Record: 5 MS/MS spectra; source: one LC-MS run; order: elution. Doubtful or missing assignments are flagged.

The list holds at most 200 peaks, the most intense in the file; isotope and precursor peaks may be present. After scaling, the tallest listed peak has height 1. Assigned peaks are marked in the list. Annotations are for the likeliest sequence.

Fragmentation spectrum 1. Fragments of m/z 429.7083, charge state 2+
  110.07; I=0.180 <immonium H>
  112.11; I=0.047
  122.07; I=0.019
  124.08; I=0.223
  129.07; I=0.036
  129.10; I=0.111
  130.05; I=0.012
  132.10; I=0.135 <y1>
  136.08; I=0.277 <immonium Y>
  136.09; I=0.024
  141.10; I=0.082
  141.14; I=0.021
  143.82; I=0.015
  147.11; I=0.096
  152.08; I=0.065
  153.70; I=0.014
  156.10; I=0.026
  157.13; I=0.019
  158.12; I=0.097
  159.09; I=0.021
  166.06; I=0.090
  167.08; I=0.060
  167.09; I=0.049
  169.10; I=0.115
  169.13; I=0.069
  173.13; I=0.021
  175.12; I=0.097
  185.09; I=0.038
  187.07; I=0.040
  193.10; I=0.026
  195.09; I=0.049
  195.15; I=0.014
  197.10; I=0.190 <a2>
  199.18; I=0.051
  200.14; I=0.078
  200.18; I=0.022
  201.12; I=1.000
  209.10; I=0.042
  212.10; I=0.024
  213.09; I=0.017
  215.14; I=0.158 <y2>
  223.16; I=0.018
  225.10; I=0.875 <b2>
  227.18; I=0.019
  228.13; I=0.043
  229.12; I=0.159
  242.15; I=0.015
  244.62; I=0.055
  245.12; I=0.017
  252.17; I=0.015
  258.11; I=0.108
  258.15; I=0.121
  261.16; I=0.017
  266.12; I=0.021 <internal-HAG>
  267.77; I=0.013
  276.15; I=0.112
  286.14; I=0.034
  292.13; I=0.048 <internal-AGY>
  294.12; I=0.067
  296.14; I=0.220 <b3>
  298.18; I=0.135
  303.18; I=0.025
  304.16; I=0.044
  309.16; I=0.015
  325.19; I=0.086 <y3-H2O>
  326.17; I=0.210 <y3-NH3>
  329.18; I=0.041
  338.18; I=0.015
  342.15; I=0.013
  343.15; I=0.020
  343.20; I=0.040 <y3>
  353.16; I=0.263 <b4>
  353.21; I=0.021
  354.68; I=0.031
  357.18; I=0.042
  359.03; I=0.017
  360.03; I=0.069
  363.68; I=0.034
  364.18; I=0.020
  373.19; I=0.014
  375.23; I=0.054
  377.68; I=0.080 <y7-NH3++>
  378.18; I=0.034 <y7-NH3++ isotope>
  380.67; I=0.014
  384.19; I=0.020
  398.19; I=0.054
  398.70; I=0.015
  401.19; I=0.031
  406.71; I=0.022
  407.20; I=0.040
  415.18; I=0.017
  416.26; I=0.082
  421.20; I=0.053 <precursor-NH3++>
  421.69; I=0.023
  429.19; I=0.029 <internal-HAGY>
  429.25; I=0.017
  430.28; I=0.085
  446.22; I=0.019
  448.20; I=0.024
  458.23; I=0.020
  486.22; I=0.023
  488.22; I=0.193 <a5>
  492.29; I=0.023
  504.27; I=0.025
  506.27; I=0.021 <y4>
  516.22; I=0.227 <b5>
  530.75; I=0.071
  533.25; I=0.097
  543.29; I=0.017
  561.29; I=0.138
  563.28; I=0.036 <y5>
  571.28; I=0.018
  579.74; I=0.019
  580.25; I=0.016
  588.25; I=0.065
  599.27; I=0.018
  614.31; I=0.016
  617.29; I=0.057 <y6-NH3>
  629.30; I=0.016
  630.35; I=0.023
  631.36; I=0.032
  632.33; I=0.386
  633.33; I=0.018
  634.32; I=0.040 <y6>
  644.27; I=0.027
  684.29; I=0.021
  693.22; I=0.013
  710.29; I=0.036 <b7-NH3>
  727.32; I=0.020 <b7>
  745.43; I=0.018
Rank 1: SHAGYQT[Dehydrated]I
Posterior probability: 0.90
Share of listed intensity explained: 38%
Protein match: Lysosome-associated membrane glycoprotein 1 (LAMP1, P11279)
Organism: Homo sapiens
Residues whose order the peaks leave open: S1-H2

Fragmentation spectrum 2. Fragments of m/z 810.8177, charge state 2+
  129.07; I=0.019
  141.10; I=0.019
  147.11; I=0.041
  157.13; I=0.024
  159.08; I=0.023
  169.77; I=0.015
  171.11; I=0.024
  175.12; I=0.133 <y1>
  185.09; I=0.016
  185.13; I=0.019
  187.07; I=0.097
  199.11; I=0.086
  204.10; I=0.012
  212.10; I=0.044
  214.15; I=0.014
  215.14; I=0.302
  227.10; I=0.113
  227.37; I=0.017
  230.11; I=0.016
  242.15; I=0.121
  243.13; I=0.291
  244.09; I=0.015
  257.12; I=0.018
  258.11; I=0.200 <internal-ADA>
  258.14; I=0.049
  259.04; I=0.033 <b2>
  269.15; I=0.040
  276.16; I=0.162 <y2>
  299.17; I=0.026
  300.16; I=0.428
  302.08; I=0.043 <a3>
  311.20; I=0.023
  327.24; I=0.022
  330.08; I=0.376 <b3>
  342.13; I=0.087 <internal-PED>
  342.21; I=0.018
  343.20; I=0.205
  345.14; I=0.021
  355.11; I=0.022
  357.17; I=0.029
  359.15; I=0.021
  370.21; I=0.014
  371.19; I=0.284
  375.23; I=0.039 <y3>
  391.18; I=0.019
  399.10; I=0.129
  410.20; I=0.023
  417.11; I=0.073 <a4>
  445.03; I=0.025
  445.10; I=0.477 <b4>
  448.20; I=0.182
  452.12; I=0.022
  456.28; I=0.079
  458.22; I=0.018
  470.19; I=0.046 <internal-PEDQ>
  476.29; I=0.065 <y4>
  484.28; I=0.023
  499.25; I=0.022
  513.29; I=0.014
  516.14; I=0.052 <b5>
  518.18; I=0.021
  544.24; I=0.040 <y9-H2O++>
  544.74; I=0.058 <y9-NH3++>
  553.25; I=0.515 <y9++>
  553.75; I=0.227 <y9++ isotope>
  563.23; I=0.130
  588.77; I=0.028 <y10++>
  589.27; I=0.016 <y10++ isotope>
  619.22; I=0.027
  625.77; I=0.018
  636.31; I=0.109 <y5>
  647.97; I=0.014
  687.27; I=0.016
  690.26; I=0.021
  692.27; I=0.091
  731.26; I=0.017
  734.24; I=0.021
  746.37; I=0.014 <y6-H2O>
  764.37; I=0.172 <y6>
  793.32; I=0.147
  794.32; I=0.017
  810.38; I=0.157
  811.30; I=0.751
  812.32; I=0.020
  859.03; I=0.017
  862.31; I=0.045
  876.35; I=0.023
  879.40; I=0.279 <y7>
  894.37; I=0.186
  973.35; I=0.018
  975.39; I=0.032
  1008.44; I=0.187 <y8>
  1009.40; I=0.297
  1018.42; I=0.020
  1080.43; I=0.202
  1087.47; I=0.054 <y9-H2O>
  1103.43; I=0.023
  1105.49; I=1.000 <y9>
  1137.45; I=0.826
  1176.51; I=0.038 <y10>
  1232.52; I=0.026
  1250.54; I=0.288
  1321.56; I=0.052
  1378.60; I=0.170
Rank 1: C[Pyro-carbamidomethyl]DADAPEDQC[Carbamidomethyl]TVTR
Posterior probability: 0.75
Lower-ranked matches: other, 0.25

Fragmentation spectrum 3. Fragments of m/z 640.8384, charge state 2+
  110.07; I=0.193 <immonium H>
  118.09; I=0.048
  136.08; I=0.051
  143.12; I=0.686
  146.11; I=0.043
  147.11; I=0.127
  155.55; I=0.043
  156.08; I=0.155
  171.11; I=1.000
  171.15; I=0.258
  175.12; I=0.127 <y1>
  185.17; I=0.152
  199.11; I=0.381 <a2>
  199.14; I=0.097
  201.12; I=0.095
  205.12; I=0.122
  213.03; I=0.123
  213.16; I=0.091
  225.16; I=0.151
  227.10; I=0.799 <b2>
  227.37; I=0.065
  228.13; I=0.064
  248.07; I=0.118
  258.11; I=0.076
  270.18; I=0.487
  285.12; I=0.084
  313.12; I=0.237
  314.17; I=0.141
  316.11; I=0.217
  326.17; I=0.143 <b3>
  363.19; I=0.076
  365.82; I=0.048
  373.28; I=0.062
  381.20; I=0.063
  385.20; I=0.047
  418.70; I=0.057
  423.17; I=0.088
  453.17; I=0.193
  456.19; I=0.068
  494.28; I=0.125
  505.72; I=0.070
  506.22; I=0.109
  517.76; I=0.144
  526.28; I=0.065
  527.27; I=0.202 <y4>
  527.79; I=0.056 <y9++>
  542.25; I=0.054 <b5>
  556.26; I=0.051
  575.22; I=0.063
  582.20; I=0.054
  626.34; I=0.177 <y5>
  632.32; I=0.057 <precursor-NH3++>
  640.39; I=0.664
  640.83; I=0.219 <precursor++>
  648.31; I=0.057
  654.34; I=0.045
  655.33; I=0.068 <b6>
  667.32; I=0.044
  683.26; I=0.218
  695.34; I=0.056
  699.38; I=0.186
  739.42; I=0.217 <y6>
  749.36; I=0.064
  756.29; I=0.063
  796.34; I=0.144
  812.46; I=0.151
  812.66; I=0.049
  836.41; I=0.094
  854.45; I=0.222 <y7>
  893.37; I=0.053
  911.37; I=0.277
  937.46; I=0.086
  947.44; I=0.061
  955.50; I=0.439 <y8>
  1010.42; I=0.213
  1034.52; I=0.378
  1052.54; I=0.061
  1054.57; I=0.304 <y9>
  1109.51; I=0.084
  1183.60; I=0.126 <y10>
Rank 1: PEVTDLVHNTR
Posterior probability: 0.90
Share of listed intensity explained: 29%
Protein match: Carboxypeptidase D (CPD, O75976)
Organism: Homo sapiens
Residues whose order the peaks leave open: H8-T10

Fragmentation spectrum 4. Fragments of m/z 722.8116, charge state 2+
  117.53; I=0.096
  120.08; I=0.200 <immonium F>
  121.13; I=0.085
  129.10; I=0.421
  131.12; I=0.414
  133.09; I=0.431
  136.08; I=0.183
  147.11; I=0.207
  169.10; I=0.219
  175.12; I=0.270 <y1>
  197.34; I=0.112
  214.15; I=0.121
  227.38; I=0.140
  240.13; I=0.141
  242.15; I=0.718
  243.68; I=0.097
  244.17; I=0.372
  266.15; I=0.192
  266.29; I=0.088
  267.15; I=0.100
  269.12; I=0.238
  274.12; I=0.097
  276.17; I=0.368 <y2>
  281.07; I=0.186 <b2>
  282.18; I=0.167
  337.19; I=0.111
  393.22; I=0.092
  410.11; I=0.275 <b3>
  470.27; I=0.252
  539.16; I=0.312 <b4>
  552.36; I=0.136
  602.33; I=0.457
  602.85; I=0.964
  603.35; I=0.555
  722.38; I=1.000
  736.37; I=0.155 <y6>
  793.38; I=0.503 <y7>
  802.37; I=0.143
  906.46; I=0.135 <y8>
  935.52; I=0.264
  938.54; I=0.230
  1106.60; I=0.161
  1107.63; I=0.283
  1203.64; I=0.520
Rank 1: C[Pyro-carbamidomethyl]HEEIGPFTDTR
Posterior probability: 0.75
Lower-ranked matches: other, 0.25

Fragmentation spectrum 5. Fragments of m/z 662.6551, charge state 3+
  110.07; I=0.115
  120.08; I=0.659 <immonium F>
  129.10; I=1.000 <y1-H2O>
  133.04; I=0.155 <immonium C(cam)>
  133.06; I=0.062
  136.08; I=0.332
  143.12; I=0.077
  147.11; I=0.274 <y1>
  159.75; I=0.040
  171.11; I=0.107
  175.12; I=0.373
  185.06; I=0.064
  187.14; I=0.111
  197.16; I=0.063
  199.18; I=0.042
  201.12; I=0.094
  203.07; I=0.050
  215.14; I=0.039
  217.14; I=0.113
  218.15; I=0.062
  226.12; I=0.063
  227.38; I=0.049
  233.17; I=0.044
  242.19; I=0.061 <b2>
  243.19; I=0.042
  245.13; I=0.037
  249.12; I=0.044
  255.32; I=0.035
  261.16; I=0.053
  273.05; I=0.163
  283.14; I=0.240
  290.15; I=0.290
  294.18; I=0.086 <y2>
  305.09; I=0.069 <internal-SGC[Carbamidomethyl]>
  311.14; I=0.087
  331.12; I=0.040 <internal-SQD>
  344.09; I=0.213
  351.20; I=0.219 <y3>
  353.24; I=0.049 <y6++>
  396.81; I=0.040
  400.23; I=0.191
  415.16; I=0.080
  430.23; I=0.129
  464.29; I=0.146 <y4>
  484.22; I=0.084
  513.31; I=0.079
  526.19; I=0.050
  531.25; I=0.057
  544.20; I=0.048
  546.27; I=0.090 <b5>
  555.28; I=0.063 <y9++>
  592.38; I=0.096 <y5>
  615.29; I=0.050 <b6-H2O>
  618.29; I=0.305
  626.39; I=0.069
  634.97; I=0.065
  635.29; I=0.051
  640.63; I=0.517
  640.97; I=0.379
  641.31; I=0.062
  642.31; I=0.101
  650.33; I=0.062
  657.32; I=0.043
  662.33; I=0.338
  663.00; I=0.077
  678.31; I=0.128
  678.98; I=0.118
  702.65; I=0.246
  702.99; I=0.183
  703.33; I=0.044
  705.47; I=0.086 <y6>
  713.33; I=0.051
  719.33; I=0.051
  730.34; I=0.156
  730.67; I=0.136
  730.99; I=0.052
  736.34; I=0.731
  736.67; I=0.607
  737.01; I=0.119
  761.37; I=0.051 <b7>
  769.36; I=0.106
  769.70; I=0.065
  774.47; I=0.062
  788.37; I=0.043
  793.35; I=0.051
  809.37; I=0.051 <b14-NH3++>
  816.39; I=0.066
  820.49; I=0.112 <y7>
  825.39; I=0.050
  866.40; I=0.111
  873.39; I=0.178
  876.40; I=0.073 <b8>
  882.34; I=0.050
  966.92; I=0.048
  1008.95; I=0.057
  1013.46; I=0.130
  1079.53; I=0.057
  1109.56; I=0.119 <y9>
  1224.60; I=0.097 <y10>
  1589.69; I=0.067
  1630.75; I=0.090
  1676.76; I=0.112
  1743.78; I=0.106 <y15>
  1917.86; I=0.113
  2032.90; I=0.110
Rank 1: KLSGC[Carbamidomethyl]SQDC[Carbamidomethyl]EDLKIGFK as its M+1 isotope
Posterior probability: 0.99
Share of listed intensity explained: 27%
Protein match: Prolow-density lipoprotein receptor-related protein 1 (LRP1, Q07954)
Organism: Homo sapiens
Residues whose order the peaks leave open: K1-L2, S3-C5, S6-Q7, C9-E10

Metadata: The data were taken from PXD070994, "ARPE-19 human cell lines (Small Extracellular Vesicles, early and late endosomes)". The sample originates from Homo sapiens. Experimental condition: strain: ARPE-19; material: late endosomes; genotype: wild type. Proteins were proteolysed with trypsin. The data come from Q Exactive HF.